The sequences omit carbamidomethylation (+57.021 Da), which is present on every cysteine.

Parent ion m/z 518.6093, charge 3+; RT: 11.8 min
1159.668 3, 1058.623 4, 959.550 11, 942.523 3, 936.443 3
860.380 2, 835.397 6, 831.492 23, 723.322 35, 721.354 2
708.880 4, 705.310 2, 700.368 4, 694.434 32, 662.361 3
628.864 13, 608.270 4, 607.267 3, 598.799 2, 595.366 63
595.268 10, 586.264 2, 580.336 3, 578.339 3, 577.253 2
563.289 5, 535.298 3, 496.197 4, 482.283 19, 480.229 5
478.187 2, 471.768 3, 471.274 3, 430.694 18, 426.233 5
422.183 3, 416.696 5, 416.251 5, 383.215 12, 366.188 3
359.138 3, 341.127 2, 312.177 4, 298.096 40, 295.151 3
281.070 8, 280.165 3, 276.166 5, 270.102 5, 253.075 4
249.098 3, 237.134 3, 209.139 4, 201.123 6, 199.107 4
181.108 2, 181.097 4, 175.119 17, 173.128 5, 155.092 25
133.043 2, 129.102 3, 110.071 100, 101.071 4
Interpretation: HCPTVQHVLVAHR
Certainty: 99%
Modified residues: only the fixed ones
Calculated monoisotopic mass: 1552.8045 Da
Mass error: +1.0 ppm
Intensity explained: 85%
Cleavages seen: 12 of 12
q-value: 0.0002
Protein match: Acetyl-coenzyme A synthetase 2-like, mitochondrial (ACSS1, Q9NUB1)
Location: 241-253
Species: Homo sapiens
Precursor neutral mass: 1552.806 Da
Marked peaks: 101.071 = Imm-Q | 110.071 = Imm-H | 133.043 = Imm-C(cam) | 173.128 = internal TV-CO | 175.119 = y1+ | 181.097 = internal PT-H2O | 199.107 = internal PT | 201.123 = internal TV | 209.139 = internal HV-CO | 237.134 = internal HV | 270.102 = a2+ | 295.151 = y2-NH3+ | 298.096 = b2+ | 312.177 = y2+ | 341.127 = internal CPT-H2O | 359.138 = internal CPT | 366.188 = y3-NH3+ | 383.215 = y3+ | 416.251 = y7++ | 422.183 = b7-NH3++ | 426.233 = internal PTVQ | 430.694 = b7++ | 471.768 = y8-NH3++ | 478.187 = b4-H2O+ | 480.229 = b8++ | 482.283 = y4+ | 496.197 = b4+ | 563.289 = internal PTVQH | 577.253 = b5-H2O+ | 578.339 = y5-NH3+ | 580.336 = y10++ | 595.268 = b5+ | 595.366 = y5+ | 628.864 = y11++ | 662.361 = internal PTVQHV | 694.434 = y6+ | 700.368 = y12-NH3++ | 705.310 = b6-H2O+ | 708.880 = y12++ | 723.322 = b6+ | 831.492 = y7+ | 860.380 = b7+ | 942.523 = y8-NH3+ | 959.550 = y8+ | 1058.623 = y9+ | 1159.668 = y10+

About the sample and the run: In terms of species, the sample is from Homo sapiens. The sample: material: right atrium biopsy; clinical group: mitral valve regurgitation; fraction: 9. Protein digestion was performed with trypsin. Fragmentation was carried out by HCD, with Q Exactive as the instrument.